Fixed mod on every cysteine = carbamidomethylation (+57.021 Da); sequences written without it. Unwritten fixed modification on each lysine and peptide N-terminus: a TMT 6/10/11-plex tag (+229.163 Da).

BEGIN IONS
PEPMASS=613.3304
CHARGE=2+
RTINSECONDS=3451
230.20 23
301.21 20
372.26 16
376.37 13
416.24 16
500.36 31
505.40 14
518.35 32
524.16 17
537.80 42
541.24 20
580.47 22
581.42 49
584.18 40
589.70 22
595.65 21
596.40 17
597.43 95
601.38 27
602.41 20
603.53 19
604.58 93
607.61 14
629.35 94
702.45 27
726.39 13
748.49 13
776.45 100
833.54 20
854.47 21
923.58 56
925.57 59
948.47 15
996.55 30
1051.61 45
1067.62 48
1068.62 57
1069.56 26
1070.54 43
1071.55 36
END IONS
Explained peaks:
301.21	b1
372.26	b2
500.36	b3
597.43	y4
601.38	a4
604.58	p-H2O++
629.35	b4
726.39	y5
748.49	a5
776.45	b5
854.47	y6
923.58	b6
925.57	y7
1051.61	b7
Matches:
  AAQEFFQR (firm)
Mods: only the fixed ones
Elemental formula: C53[13C]4H85N14[15N]O15
Matched intensity: 49%
Cleavages seen: 7 of 7
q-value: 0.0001
From protein: Probable arginine--tRNA ligase, mitochondrial (RARS2, Q5T160)
Taxon: Homo sapiens

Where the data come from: Species: Homo sapiens. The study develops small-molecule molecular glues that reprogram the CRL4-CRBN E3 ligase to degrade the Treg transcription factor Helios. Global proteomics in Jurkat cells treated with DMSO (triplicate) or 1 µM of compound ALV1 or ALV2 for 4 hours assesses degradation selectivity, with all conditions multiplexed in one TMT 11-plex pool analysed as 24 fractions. Experimental condition: run type: fraction series; strain: Jurkat; material: cells; health: T-cell acute lymphoblastic leukemia cell line; time: 4 hours; tmt channels: vehicle (DMSO) x3, ALV1 1 µM, ALV2 1 µM; fraction: 12. Proteolysis: trypsin. For these measurements the instrument was Orbitrap Fusion Lumos and fragmentation was done by CID. Fragments were measured at unit resolution, so match them within 0.5 m/z.